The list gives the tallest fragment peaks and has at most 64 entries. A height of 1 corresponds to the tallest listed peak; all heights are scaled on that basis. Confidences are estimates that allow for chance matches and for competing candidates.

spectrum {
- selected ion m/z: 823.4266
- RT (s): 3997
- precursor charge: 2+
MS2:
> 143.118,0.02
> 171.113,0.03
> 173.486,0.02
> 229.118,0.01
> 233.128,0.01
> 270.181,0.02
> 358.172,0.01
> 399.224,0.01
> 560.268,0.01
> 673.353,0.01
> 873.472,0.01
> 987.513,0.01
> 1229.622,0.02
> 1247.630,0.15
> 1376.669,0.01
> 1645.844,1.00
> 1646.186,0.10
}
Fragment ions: {"a2": 143.118, "b2": 171.113, "b3": 270.181, "y3": 358.172, "b4": 399.224, "y5": 560.268, "y6": 673.353, "y8": 873.472, "y9": 987.513, "y11-H2O": 1229.622, "y11": 1247.630, "y12": 1376.669, "precursor": 1645.844}
Proposed peptide: AVVEPYNSILTTHTT
Confidence: 0.99
Mass error: +1.7 ppm
Matched intensity: 90%
Bond coverage: 8 of 14
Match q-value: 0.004
Measured neutral mass: 1644.839 Da
Order not shown by the fragments: A1-V2, P5-Y6, S8-I9, H13-T15

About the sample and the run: The sample was obtained from Homo sapiens. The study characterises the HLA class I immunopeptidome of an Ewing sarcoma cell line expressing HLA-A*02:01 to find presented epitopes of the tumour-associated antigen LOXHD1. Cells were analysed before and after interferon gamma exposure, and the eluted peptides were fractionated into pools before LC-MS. Sample conditions: run type: fraction series; strain: SK-N-MC expressing HLA-A*02:01; material: cells; health: Ewing sarcoma; treatment: untreated; extract: HLA class I peptides (bb7.2 immunoprecipitation); fraction: 1. Take into account that no protease digestion was applied to these peptides. Mass spectrometer used: Orbitrap Fusion.